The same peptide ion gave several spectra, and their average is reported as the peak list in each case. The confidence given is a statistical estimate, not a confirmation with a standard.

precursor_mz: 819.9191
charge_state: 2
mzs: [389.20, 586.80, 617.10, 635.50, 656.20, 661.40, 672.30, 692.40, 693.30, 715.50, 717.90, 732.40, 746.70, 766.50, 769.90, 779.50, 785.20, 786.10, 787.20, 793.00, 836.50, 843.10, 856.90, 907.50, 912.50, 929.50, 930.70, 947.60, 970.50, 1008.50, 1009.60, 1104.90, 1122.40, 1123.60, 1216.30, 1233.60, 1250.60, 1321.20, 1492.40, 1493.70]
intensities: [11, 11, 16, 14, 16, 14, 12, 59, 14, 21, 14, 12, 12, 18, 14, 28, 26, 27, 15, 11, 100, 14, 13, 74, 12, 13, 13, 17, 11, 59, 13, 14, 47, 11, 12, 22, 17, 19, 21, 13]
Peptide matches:
* GFLAQNTAGSGPFMLK | 99%
Modified residues: none; Elemental formula: C74H115N19O21S; Intensity explained: 64%; Source protein: Probable D,D-dipeptide-binding periplasmic protein DdpA (ddpA, P76128); Position in protein: 186-201
Labelled peaks: 635.50: y5, 692.40: y6, 779.50: y7, 836.50: y8, 907.50: y9, 1008.50: y10, 1122.40: y11, 1250.60: y12, 661.40: y13++, 717.90: y14++, 389.20: b4, 732.40: b7, 947.60: b10, 1233.60: y12-NH3, 715.50: b7-NH3, 929.50: b10-H2O, 693.30: y6 13C, 1009.60: y10 13C, 1123.60: y11 13C

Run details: The sample was sourced from Escherichia coli. Fragmentation was carried out by CID. Fragment masses are of low resolution, good to about 0.5 m/z.